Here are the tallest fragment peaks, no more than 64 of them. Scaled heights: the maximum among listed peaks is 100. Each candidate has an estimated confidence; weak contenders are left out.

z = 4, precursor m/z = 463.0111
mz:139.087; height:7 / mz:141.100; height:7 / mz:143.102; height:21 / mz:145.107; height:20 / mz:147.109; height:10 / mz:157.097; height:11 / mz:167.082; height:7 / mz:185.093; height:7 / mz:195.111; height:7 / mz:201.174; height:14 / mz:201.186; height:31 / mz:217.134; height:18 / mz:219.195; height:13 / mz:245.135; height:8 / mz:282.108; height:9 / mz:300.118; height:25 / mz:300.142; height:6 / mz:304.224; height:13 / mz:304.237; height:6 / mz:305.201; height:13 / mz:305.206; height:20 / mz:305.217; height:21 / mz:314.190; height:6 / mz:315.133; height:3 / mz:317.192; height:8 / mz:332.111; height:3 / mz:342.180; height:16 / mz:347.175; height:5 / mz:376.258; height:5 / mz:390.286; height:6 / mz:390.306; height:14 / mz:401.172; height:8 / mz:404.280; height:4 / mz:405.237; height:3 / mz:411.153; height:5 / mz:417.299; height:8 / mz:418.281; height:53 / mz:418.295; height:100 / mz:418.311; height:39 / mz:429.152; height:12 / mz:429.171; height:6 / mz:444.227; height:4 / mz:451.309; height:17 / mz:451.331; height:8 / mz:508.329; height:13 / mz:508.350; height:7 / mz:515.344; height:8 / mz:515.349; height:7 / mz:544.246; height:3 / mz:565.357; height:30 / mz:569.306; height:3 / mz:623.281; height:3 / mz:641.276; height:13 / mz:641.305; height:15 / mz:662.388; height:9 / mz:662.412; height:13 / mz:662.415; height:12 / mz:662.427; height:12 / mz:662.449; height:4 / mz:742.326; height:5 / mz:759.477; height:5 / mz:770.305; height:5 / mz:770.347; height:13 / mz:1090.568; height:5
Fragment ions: b1+ (418.295) | y3+ (565.357) | PSD internal (300.118) | tag ion (305.217) | y1+ (451.309) | PPF internal (342.180) | a1+ (390.306) | y4+ (662.415) | PSD-H2O internal (282.108) | b2+ (515.349) | y2+ (508.350) | y8+ (1090.568) | b4+ (759.477) | SDE internal (332.111) | PFPSD internal (544.246)
Sequences that fit:
#1 (+304.21)-LPPFPSDEPGGK(+304.21), 99%
Elemental formula: C71[13C]14H133N19[15N]2O24; Monoisotopic mass: 1848.0243 Da; Mass error: -4.8 ppm; Explained intensity: 34%; Bonds covered: 7 of 11; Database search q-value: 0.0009; Observed mass: 1848.015 Da; Residues whose order the peaks leave open: P3-F4, P5-E8

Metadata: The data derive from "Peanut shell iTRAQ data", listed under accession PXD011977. Taxonomy: Arachis hypogaea. Recorded for this sample: run type: fraction series; material: shell; extract: high-pH reversed-phase peptide fraction; itraq channels: mixed treatment conditions. The sample was digested using trypsin. Acquired on TripleTOF 5600.